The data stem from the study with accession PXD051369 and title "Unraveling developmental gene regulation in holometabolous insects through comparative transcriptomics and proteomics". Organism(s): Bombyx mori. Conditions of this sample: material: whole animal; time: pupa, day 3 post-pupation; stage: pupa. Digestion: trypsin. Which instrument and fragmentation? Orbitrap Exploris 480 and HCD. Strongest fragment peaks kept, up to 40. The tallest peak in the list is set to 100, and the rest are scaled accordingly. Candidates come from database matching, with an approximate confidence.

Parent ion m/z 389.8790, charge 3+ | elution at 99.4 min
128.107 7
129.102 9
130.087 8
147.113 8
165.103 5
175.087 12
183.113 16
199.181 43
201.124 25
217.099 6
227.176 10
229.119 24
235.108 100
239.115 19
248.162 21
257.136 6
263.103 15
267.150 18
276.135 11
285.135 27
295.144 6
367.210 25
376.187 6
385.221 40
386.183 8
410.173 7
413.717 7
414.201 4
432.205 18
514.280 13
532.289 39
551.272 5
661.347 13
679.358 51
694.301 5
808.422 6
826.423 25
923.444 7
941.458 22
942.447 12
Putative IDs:
1. ILDFFFHTK | 0.99
Theoretical neutral mass: 1166.6124 Da
Precursor mass error: +2.3 ppm
Explained intensity: 87%
Observed mass: 1166.615 Da
Identified fragments:
128.107 7 ?
129.102 9 y1-H2O+
130.087 8 y1-NH3+
147.113 8 y1+
165.103 5 ?
175.087 12 ?
183.113 16 ?
199.181 43 a2+
201.124 25 int LD-CO
217.099 6 ?
227.176 10 b2+
229.119 24 int LD
235.108 100 int DF-CO
239.115 19 int HT
248.162 21 y2+
257.136 6 ?
263.103 15 int DF
267.150 18 int FF-CO
276.135 11 ?
285.135 27 int FH
295.144 6 int FF
367.210 25 y3-H2O+
376.187 6 int LDF
385.221 40 y3+
386.183 8 int FHT
410.173 7 int DFF
413.717 7 y6++
414.201 4 ?
432.205 18 int FFH
514.280 13 y4-H2O+
532.289 39 y4+
551.272 5 ?
661.347 13 y5-H2O+
679.358 51 y5+
694.301 5 ?
808.422 6 y6-H2O+
826.423 25 y6+
923.444 7 y7-H2O+
941.458 22 y7+
942.447 12 ?